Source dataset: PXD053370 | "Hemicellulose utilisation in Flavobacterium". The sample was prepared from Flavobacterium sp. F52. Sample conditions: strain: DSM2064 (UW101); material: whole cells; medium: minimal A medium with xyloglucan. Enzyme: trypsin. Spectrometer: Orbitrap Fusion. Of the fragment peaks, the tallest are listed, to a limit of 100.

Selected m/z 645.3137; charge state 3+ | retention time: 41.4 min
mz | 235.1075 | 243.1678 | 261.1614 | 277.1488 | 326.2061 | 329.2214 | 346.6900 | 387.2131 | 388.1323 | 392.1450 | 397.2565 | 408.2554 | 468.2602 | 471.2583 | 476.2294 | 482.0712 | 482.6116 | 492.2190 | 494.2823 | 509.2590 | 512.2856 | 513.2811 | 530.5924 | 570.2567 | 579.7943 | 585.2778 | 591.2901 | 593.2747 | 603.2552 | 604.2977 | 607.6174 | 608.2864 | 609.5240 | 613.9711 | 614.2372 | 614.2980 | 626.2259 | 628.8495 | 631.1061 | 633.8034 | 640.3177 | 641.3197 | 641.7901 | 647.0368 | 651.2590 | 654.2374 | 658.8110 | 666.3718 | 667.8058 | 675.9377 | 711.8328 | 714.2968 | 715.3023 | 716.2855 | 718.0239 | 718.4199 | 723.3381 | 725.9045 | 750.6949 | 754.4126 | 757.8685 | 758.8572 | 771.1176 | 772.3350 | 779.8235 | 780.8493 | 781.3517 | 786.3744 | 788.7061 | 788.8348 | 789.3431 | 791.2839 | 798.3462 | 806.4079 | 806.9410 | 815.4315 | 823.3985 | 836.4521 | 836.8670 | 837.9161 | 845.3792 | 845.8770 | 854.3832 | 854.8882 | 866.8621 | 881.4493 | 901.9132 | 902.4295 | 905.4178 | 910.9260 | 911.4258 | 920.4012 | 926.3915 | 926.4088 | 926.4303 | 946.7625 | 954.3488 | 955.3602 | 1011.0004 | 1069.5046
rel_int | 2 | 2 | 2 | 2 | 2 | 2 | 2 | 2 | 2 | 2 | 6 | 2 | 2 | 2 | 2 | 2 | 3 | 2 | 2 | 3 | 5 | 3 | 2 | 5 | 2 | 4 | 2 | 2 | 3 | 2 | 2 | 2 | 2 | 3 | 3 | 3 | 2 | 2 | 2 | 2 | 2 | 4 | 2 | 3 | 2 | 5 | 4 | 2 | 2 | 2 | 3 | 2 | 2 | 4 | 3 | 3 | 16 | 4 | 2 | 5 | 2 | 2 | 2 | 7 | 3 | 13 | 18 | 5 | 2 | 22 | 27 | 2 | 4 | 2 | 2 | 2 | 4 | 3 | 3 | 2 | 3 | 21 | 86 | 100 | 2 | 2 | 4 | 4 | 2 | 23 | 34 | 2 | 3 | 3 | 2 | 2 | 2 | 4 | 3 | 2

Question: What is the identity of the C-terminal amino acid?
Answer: It is leucine or isoleucine (L/I).

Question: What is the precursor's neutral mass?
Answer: The value is 1932.919 Da, the product of (m/z − 1.00728) and 3.

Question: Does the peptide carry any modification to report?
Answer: No.

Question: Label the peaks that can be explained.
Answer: 854.8882 y13²⁺ iso1 | 854.3832 y13²⁺ | 911.4258 y14²⁺ iso1 | 910.9260 y14²⁺ | 845.8770 y13-NH3²⁺ | 781.3517 y12²⁺ iso1 | 723.3381 y11²⁺ | 780.8493 y12²⁺ | 772.3350 y12-NH3²⁺ | 397.2565 y3 | 512.2856 y4 | 754.4126 y6 | 585.2778 y9²⁺ | 641.3197 y5 | 901.9132 b14²⁺ | 658.8110 y10²⁺ | 902.4295 y14-NH3²⁺ | 845.3792 y13-H2O²⁺ | 711.8328 b11²⁺ | 243.1678 y2-NH3 | 392.1450 FDE internal | 607.6174 y14³⁺ | 471.2583 b4-H2O

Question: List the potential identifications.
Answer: IIFDEFDHYLEDHKL
Assignment confidence: firm